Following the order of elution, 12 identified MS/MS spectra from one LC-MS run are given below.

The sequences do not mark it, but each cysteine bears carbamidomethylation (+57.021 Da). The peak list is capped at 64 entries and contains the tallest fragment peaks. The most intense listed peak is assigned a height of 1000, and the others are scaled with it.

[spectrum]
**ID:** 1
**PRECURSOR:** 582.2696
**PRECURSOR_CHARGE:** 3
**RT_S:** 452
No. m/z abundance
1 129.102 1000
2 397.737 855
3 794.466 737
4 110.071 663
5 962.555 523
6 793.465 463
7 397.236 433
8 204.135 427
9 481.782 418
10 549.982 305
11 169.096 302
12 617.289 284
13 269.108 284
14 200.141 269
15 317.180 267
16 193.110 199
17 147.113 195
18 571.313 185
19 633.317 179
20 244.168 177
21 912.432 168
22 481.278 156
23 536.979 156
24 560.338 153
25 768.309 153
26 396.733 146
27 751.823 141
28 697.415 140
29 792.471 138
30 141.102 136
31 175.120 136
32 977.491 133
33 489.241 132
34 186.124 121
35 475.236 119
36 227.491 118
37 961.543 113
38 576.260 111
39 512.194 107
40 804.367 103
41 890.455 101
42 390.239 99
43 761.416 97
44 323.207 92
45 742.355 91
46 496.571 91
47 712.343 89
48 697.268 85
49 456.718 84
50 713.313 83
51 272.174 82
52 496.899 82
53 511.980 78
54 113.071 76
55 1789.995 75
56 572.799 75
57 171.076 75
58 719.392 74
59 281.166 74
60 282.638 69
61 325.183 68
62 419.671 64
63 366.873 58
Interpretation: HMENANASEKNESVGK
Reliability: 0.99
Residues the ladder does not order: E3-N4, A5-N6, N11-E12, S13-V14
Interpreted peaks:
immonium H: 110.071
y1-H2O: 129.102
y1: 147.113
y2-H2O: 186.124
y2: 204.135
b2: 269.108
y4: 390.239
y9(2+): 489.241
b4: 512.194
precursor-H2O(3+): 576.260
y6: 633.317
b6: 697.268
y7: 761.416
b7: 768.309
y15(2+): 804.367
y8: 890.455
y9: 977.491

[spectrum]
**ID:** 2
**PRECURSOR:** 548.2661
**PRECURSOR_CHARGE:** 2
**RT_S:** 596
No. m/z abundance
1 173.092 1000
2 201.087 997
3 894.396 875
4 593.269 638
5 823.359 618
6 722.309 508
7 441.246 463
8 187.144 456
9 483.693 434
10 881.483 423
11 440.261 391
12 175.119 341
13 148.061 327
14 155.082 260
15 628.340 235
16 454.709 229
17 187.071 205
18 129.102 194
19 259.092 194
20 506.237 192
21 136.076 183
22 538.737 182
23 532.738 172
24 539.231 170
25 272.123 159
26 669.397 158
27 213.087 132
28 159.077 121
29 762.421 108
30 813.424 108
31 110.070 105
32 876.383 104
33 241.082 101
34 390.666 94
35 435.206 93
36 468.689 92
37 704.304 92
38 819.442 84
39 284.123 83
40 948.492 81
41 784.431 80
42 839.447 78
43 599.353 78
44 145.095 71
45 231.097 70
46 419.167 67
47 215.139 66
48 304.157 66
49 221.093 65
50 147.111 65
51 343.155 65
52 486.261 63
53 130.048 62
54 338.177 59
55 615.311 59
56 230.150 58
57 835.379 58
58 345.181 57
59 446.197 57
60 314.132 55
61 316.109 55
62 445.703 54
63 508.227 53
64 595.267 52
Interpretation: KKNDIYGEE
Reliability: 0.90
Residues the ladder does not order: K1-D4
Interpreted peaks:
y1-H2O: 130.048
immonium Y: 136.076
y1: 148.061
y2-H2O: 259.092
y3-H2O: 316.109
b4: 486.261
b5: 599.353
b6: 762.421
b7: 819.442
b8: 948.492

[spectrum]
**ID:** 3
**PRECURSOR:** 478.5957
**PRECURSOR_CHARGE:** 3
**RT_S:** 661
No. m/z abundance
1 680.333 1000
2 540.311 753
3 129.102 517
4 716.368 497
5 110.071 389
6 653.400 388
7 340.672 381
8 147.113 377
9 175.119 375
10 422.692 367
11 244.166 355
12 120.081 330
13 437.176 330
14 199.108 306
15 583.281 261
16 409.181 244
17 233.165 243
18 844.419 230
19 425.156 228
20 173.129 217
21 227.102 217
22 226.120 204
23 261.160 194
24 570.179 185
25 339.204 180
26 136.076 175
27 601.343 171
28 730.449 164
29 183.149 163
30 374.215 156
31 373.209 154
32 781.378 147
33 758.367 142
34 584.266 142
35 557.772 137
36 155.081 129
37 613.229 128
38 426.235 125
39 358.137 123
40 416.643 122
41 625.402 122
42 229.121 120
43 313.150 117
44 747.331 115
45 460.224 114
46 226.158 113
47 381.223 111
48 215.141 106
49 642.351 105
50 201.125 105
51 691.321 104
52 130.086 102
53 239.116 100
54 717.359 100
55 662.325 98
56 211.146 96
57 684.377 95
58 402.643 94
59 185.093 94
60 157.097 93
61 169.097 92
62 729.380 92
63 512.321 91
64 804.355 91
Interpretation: KVSPGALTPSDHPK
Reliability: 0.99
Residues the ladder does not order: K1-A6, S10-D11
Interpreted peaks:
immonium H: 110.071
y1-H2O: 129.102
y1-NH3: 130.086
y1: 147.113
b2-NH3: 211.146
PGA internal: 226.120
y2: 244.166
SPGA internal: 313.150
PGAL internal: 339.204
y6(2+): 340.672
y3: 381.223
PSDH internal: 437.176
a6: 512.321
b6: 540.311
y5: 583.281
a7: 625.402
b7: 653.400
y6-H2O: 662.325
y6: 680.333
y7: 781.378

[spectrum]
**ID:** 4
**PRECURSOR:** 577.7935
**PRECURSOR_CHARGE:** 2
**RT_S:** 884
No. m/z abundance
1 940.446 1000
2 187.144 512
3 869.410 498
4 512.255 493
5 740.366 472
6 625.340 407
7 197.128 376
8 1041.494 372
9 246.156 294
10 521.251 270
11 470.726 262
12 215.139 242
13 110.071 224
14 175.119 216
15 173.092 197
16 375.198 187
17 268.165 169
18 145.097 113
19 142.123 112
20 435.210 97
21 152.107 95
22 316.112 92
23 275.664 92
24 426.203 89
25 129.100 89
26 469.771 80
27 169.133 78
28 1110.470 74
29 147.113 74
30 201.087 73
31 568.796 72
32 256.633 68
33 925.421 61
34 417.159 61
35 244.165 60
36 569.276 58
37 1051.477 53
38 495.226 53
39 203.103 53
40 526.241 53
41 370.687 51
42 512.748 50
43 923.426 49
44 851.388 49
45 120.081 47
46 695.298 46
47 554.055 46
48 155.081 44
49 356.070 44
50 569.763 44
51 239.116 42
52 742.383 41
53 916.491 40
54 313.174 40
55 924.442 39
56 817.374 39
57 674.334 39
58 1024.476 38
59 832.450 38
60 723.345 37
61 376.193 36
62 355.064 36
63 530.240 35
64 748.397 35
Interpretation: LTAEDLHEAR
Reliability: 0.99
Residues the ladder does not order: none
Interpreted peaks:
immonium H: 110.071
TA-CO internal: 145.097
TA-H2O internal: 155.081
TA internal: 173.092
y1: 175.119
a2: 187.144
b2-H2O: 197.128
AE internal: 201.087
b2: 215.139
y2: 246.156
b3-H2O: 268.165
y5(2+): 313.174
AED internal: 316.112
y6(2+): 370.687
y3: 375.198
TAED internal: 417.159
y7-H2O(2+): 426.203
y7(2+): 435.210
y8(2+): 470.726
y4-NH3: 495.226
y4: 512.255
y9(2+): 521.251
b5: 530.240
precursor-NH3(2+): 569.276
y5: 625.340
y6-NH3: 723.345
y6: 740.366
y7: 869.410
y8-NH3: 923.426
y8: 940.446
y9-NH3: 1024.476
y9: 1041.494

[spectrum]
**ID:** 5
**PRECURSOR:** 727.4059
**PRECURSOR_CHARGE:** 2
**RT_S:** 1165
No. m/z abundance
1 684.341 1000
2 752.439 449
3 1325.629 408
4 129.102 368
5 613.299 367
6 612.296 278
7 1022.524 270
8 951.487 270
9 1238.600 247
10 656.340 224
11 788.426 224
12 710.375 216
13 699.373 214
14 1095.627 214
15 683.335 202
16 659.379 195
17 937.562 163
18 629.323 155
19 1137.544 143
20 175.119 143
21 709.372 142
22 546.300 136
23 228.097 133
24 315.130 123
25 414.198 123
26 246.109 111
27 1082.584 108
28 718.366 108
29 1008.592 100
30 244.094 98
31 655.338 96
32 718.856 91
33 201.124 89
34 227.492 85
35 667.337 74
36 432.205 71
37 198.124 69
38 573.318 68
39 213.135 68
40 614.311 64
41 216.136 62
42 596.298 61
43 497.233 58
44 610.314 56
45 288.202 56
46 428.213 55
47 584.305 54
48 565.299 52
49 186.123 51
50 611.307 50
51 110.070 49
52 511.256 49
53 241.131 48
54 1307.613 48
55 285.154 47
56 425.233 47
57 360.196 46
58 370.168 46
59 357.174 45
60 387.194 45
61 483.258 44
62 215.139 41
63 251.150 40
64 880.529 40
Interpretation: SSALSAGKPAVNVPR
Reliability: 0.99
Residues the ladder does not order: S1-A3, P9-P14
Interpreted peaks:
y1: 175.119
b3-H2O: 228.097
b3: 246.109
b5-H2O: 428.213
y7: 752.439
y8: 880.529
y9: 937.562
y10: 1008.592
y11: 1095.627
Looks chimeric with: KSTDAYELSVANR, 2+, precursor 727.36. Ions: b2 216.136, y3 360.196, b4 432.205, y5 546.300, y6 659.379, y7 788.426, y8 951.487, y9 1022.524, y10 1137.544, y11 1238.600, y12 1325.629

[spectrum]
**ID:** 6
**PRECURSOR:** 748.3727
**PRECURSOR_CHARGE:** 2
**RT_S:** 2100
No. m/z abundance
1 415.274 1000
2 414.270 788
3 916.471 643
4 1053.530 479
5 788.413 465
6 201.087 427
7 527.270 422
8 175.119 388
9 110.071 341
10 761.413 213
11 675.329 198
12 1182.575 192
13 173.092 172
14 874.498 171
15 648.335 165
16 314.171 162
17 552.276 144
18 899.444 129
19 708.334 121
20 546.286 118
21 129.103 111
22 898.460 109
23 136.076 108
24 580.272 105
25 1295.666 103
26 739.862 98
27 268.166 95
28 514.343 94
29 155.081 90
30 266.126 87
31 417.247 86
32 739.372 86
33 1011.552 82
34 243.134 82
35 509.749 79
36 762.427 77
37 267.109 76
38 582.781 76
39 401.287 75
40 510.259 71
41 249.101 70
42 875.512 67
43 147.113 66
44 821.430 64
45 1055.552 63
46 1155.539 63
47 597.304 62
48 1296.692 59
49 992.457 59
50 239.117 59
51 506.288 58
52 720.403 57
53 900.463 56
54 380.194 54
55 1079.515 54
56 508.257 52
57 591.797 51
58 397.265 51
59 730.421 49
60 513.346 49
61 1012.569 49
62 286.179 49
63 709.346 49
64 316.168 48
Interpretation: AELEHQLEELER
Reliability: 0.99
Residues the ladder does not order: A1-E2, L10-E11
Interpreted peaks:
immonium H: 110.071
a2: 173.092
y1: 175.119
b2: 201.087
EL internal: 243.134
HQ internal: 266.126
EH internal: 267.109
a3: 286.179
b3: 314.171
LEH internal: 380.194
y3: 417.247
y8(2+): 527.270
y4: 546.286
a5: 552.276
b5: 580.272
y9-H2O(2+): 582.781
y9(2+): 591.797
y10(2+): 648.335
y5: 675.329
b6: 708.334
precursor-H2O(2+): 739.372
precursor-NH3(2+): 739.862
y6: 788.413
y7-H2O: 898.460
y7-NH3: 899.444
y7: 916.471
y8: 1053.530
b9: 1079.515
y9: 1182.575
y10: 1295.666

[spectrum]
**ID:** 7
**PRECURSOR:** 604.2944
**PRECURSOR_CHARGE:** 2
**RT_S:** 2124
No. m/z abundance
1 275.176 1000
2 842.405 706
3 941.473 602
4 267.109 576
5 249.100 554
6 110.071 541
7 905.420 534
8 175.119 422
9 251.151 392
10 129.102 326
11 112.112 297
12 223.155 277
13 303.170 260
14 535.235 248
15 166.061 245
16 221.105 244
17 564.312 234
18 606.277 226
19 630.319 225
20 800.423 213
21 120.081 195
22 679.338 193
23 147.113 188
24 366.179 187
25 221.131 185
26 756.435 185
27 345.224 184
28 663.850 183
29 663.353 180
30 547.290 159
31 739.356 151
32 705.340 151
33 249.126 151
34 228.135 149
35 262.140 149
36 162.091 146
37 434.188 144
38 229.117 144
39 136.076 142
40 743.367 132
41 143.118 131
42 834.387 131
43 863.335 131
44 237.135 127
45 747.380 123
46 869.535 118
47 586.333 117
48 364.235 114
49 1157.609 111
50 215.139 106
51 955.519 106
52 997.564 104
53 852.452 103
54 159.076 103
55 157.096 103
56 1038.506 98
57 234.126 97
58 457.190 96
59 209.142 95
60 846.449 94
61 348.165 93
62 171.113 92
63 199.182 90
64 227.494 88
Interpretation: EHVYDLFER
Reliability: 0.99
Residues the ladder does not order: E1-H2, L6-E8
Interpreted peaks:
immonium H: 110.071
immonium F: 120.081
immonium Y: 136.076
y1: 175.119
b2-H2O: 249.100
b2: 267.109
b3-H2O: 348.165
b3: 366.179
y4-NH3: 547.290
y4: 564.312
y5: 679.338
y6: 842.405
y7: 941.473

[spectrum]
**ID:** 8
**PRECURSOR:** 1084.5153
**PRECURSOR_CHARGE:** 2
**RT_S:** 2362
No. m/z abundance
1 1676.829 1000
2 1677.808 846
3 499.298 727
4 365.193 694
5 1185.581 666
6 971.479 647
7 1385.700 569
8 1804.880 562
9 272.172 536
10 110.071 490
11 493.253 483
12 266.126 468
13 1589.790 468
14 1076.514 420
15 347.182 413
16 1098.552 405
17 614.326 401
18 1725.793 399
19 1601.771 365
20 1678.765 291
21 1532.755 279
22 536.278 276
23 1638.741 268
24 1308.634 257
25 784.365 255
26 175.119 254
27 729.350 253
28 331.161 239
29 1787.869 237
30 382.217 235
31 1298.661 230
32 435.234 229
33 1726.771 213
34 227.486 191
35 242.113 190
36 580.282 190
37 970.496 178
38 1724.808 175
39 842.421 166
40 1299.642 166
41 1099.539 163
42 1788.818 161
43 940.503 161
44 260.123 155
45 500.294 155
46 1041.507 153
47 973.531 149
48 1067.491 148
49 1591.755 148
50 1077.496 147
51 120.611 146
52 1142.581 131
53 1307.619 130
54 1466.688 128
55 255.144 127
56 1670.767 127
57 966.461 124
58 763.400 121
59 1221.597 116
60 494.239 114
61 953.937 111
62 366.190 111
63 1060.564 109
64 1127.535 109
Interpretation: STAALSGDSASCSPINITPYR
Reliability: 0.90
Residues the ladder does not order: S1-A3, S6-A10, S11-C12, P14-I15, N16-I17, P19-Y20
Interpreted peaks:
y1: 175.119
b3-H2O: 242.113
b3: 260.123
b4: 331.161
y3: 435.234
y4: 536.278
y6: 763.400
y8: 973.531
y9: 1060.564
y11: 1307.619
y16: 1724.808

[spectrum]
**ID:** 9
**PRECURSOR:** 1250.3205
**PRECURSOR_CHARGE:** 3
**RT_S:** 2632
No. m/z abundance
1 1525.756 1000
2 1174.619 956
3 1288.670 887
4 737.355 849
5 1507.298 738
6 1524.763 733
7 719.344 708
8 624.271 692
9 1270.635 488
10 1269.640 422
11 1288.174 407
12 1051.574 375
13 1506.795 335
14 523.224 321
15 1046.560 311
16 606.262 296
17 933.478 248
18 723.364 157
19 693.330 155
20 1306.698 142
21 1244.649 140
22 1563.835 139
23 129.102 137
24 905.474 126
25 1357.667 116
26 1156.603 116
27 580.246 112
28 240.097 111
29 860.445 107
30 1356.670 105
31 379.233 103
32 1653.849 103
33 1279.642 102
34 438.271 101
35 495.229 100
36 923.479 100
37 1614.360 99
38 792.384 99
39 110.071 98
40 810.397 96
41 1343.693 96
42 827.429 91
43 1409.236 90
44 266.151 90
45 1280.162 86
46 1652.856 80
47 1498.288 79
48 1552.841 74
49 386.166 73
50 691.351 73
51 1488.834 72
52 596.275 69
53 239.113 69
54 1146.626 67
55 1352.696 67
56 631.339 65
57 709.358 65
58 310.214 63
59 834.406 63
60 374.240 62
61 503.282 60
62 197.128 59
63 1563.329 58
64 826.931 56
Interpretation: [+42.0106]-SQQHTLPVIQPPALSQESLKPASPPTNTQQEQVK
Reliability: 0.99
Residues the ladder does not order: S1-Q3, P11-L14, S15-L19, P21-A22, P24-N27, T28-Q29, Q32-K34
Interpreted peaks:
immonium H: 110.071
y1-H2O: 129.102
PV internal: 197.128
HT internal: 239.113
b2-H2O: 240.097
PPA internal: 266.151
LPV internal: 310.214
y3: 374.240
PPAL internal: 379.233
b3: 386.166
PVIQ internal: 438.271
a4: 495.229
y4: 503.282
b4: 523.224
a5: 596.275
b5-H2O: 606.262
b5: 624.271
y5: 631.339
a6: 709.358
b6-H2O: 719.344
b6: 737.355
y15(2+): 826.931
y15(2+)+i: 827.429
b7: 834.406
y7: 860.445
b8: 933.478
b9: 1046.560
a10: 1146.626
b10-H2O: 1156.603
b10: 1174.619
precursor-NH3(3+): 1244.649
y11: 1269.640
y11+i: 1270.635
y24(2+): 1288.174
y24(2+)+i: 1288.670
y25-NH3(2+): 1343.693
y12: 1356.670
y12+i: 1357.667
y28-NH3(2+): 1498.288
y28(2+): 1506.795
y28(2+)+i: 1507.298
y14: 1524.763
y14+i: 1525.756
b14: 1552.841
y29(2+): 1563.329
y29(2+)+i: 1563.835
y15: 1652.856
y15+i: 1653.849

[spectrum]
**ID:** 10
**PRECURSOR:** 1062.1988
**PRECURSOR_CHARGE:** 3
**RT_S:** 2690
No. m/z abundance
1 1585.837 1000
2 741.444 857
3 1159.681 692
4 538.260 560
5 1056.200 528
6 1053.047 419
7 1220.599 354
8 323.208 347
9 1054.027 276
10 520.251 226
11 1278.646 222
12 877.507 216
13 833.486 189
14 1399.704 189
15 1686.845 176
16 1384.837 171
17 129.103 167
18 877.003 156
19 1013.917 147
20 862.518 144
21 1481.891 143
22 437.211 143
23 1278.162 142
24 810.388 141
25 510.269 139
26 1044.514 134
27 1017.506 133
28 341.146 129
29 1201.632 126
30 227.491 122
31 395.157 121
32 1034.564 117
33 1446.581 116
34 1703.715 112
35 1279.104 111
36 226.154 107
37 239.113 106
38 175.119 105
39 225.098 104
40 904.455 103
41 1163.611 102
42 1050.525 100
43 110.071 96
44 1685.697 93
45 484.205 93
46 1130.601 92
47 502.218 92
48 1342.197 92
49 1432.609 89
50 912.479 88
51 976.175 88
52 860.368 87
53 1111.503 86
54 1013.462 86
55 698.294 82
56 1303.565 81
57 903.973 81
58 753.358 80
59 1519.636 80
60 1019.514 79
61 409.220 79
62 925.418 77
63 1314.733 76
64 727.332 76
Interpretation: EEKDKDDQEWESPSPPKPTVFISGVIAR
Reliability: 0.90
Residues the ladder does not order: Q8-E9, P13-S14, P16-K17, P18-V20, F21-A27
Interpreted peaks:
y1: 175.119
PPK internal: 323.208
b4-H2O: 484.205
b4: 502.218
b6-H2O: 727.332
y14(2+): 741.444
y16(2+): 833.486
b7: 860.368
y8: 862.518
y17(2+): 877.003
y17(2+)+i: 877.507
y26(3+): 976.175
b17(2+): 1013.462
y19(2+): 1034.564
precursor-H2O(3+): 1056.200
y11: 1159.681
y23(2+): 1278.162
b10: 1303.565
y24(2+): 1342.197
y13: 1384.837
y25(2+): 1399.704
b11: 1432.609
y14: 1481.891
b12: 1519.636
b14-H2O: 1685.697
b14: 1703.715

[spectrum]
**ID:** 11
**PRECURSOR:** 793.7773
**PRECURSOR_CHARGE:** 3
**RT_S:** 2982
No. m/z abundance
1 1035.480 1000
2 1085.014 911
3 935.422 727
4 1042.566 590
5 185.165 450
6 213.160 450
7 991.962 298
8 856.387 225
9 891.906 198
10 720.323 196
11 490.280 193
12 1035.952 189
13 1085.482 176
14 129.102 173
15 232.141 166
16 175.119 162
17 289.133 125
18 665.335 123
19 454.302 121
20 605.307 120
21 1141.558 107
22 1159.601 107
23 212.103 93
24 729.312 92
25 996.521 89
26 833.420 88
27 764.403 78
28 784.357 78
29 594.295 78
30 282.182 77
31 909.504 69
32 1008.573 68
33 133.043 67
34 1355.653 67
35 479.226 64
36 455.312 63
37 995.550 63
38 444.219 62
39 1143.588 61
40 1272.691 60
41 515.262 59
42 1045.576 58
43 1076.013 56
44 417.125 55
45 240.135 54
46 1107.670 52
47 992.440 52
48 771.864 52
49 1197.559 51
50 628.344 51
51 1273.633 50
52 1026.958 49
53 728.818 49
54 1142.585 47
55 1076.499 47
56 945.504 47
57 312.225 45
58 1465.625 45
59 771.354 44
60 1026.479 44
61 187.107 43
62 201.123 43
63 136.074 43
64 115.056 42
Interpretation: RPVPLCSVVVINSQLDKLEGR
Reliability: 0.90
Residues the ladder does not order: R1-L5, C6-V8, S13-E19
Interpreted peaks:
immonium C(cam): 133.043
y1: 175.119
y2: 232.141
b5(2+): 282.182
y11-NH3(2+): 628.344
b8: 909.504
b9: 1008.573
y9: 1045.576
y10-NH3: 1142.585
y10-NH3+i: 1143.588
y10: 1159.601
y11: 1272.691
Looks chimeric with: VLVSLSAGGRDESNYLDDALMR, 3+, precursor 794.39. Ions: b2 213.160, y4 490.280, y5 605.307, y7 833.420, y10 1197.559

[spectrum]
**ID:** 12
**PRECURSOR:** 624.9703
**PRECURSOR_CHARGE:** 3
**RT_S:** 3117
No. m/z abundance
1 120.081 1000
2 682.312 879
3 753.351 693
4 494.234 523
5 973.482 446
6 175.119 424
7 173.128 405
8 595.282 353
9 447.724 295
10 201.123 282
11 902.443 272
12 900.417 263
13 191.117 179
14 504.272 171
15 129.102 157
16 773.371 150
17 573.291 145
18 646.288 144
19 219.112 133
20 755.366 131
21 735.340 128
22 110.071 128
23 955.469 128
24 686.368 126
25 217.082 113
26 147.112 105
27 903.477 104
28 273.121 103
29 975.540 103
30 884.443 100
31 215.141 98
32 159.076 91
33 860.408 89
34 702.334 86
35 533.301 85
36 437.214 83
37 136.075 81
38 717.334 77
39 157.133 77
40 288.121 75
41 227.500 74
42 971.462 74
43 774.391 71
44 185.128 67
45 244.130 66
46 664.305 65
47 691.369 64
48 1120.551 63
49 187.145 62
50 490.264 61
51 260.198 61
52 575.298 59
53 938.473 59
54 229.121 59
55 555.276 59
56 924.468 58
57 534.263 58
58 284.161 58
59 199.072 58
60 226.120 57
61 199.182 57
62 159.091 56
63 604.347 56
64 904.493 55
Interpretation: SLDKEISEAFASTGFDR
Reliability: 0.99
Residues the ladder does not order: S1-L2, D3-E5, S7-E8, F15-D16
Interpreted peaks:
immonium F: 120.081
AS internal: 159.076
a2: 173.128
y1: 175.119
SE-H2O internal: 199.072
b2: 201.123
SE internal: 217.082
y3(2+): 219.112
DK internal: 244.130
y2-NH3: 273.121
SEA internal: 288.121
y3: 437.214
y4: 494.234
b5-H2O: 555.276
b5: 573.291
y5: 595.282
y6-H2O: 664.305
y6: 682.312
b6: 686.368
y7-H2O: 735.340
y7: 753.351
b8-H2O: 884.443
y8: 900.417
b8: 902.443
b9-H2O: 955.469
y9: 971.462
b9: 973.482
b10: 1120.551

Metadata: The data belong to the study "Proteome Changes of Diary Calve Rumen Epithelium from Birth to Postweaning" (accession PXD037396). The sample comes from Bos taurus. Protein digestion was performed with trypsin. Setup: Q Exactive HF, HCD.